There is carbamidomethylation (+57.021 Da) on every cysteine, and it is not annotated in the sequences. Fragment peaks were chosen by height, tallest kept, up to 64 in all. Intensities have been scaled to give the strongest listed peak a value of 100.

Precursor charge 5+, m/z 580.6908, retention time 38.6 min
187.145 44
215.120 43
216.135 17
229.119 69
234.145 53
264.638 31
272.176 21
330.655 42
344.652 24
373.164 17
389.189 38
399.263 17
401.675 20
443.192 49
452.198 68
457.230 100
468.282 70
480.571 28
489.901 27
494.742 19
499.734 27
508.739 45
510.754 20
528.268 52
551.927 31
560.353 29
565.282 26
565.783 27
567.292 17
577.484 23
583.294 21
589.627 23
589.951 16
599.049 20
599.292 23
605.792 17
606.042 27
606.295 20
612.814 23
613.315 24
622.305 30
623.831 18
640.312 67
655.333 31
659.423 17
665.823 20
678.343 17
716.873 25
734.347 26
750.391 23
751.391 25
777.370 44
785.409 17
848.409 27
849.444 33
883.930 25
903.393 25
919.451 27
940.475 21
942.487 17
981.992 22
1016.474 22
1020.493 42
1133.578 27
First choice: RYHACGGTLLNSHWLLTAAHCFVSK - 99%
Chemical formula: C129H195N39O34S2
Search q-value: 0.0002
Measured neutral mass: 2898.418 Da
Residues whose order the peaks leave open: R1-H3, C21-V23, S24-K25
Assigned peaks: 216.135 [y2-H2O+] | 229.119 [b3++] | 234.145 [y2+] | 264.638 [b4++] | 344.652 [b5++] | 373.164 [b6++] | 389.189 [y6++] | 399.263 [int LLTA] | 401.675 [b7++] | 443.192 [b8-H2O++] | 452.198 [b8++] | 457.230 [b3+] | 489.901 [b13+++] | 499.734 [b9-H2O++] | 508.739 [b9++] | 510.754 [y9++] | 528.268 [b4+] | 551.927 [b14+++] | 565.282 [b10++] | 565.783 [b10++ iso1] | 567.292 [y10++] | 589.627 [b15+++] | 622.305 [b11++] | 623.831 [y11++] | 640.312 [y5+] | 665.823 [b12++] | 716.873 [y12++] | 734.347 [b13++] | 777.370 [y6+] | 785.409 [y13++] | 848.409 [y7+] | 883.930 [b15++] | 903.393 [b8+] | 919.451 [y8+] | 940.475 [b16++] | 942.487 [y16++] | 981.992 [b17-H2O++] | 1016.474 [b9+] | 1020.493 [y9+] | 1133.578 [y10+]

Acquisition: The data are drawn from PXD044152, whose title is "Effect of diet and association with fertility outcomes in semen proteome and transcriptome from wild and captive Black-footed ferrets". Species sampled: Mustela nigripes. Semen from wild and captive black-footed ferrets kept on different diets (wild prairie dog diet, control horsemeat diet, vitamin E supplemented diet, carcass diet) was profiled by proteomics and transcriptomics to explore links between diet, captivity and fertility. For proteomics, semen from animals of the same diet group was pooled because protein amounts were small. Experimental condition: material: semen (pooled by diet group); method: C18 nanoLC 60 min, Orbitrap Exploris 480, data-dependent acquisition. Digestion of the proteins employed trypsin.